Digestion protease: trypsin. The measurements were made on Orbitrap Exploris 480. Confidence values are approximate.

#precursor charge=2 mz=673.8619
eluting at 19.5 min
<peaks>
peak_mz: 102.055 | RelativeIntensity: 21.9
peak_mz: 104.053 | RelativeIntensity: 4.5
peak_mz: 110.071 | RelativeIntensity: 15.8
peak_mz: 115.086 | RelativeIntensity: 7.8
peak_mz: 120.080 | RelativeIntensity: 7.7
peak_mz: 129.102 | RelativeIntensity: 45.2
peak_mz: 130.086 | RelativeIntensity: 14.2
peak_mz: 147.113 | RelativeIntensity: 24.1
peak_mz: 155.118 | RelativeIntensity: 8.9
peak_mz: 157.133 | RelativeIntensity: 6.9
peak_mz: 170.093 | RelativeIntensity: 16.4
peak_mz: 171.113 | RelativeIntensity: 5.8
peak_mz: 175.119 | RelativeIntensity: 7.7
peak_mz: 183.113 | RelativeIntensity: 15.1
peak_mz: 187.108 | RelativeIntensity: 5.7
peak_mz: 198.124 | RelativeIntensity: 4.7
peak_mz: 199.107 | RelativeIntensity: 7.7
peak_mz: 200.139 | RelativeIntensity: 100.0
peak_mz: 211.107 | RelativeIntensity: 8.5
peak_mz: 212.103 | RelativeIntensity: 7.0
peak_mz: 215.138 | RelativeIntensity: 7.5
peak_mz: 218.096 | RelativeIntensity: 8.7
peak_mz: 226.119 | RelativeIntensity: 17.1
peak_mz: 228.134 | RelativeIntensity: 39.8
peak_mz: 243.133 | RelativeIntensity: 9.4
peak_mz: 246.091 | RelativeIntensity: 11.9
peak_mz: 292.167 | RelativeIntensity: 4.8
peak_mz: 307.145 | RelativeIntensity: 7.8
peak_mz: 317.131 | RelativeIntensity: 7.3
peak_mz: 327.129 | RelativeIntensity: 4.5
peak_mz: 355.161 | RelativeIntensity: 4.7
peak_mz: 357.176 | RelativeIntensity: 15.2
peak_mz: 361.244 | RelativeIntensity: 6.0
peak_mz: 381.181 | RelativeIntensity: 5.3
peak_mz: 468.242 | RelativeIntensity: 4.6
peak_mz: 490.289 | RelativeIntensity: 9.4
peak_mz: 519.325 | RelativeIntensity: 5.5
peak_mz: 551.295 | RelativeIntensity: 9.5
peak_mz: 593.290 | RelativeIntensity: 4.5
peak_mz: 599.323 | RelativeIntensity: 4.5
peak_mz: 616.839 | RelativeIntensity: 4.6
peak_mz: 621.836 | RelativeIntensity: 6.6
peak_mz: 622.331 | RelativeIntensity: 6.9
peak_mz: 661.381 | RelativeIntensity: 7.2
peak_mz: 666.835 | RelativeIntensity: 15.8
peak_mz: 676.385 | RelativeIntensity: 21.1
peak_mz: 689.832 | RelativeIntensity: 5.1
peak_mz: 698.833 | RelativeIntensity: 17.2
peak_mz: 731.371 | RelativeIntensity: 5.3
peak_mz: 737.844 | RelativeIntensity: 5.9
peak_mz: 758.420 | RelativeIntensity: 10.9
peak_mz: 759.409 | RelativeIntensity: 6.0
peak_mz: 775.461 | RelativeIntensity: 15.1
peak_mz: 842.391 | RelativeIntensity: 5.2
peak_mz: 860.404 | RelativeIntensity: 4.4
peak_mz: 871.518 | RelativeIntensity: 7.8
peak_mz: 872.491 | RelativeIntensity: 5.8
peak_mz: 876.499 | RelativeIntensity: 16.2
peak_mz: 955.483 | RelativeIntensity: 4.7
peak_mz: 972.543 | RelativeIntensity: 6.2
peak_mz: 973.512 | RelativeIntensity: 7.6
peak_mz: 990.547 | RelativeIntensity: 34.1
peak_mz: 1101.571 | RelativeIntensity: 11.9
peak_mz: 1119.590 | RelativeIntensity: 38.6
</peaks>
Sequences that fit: {"NLENTVK[Carboxymethyl]ETIK": 0.75}
Precursor neutral mass: 1345.709 Da
Identified fragments:
102.055 → imm E
129.102 → y1-H2O
130.086 → y1-NH3
147.113 → y1
200.139 → a2
211.107 → b2-NH3
215.138 → internal TI
228.134 → b2
243.133 → internal LE
357.176 → b3
361.244 → y3
490.289 → y4
551.295 → y9-H2O 2+
616.839 → y10 2+
676.385 → y5
775.461 → y6
876.499 → y7
972.543 → y8-H2O
973.512 → y8-NH3
990.547 → y8
1101.571 → y9-H2O
1119.590 → y9